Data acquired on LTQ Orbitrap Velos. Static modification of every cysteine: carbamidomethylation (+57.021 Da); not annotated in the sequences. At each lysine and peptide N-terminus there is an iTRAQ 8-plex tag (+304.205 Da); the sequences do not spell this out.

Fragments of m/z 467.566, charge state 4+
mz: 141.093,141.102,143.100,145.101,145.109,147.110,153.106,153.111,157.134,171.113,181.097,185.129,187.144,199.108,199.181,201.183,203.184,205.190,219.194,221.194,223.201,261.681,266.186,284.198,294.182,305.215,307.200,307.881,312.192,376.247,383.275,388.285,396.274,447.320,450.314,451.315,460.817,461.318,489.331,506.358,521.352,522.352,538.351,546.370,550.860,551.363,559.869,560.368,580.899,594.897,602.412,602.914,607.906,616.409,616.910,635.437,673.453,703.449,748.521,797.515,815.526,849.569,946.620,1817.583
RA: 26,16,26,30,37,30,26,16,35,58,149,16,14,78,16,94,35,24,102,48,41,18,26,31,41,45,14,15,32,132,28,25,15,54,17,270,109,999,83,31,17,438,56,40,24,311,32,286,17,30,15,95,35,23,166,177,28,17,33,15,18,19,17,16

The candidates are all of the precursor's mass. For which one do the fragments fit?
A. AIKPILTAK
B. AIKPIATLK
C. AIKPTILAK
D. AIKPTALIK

AIKPTILAK, labeled C. Matches among the b and y ions: 9 for A, 6 for B, 13 for C and 8 for D.

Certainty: almost certain, 99%
Peak assignments:
  461.318 b3++
  522.352 y2
  551.363 b5-H2O++
  560.368 b5++
  451.315 y1
  635.437 y3
  616.910 b6++
  181.097 int(PT-H2O)
  376.247 b1
  489.331 b2
  199.108 int(PT)
  171.113 int(PT-CO)
  305.215 intact tag
  294.182 int(PTI-H2O)
  607.906 b6-H2O++
  157.134 int(LA-CO)
  748.521 y4
  312.192 int(PTI)
  673.453 b7++
  849.569 y5
  261.681 y2++
  946.620 y6
  185.129 int(LA)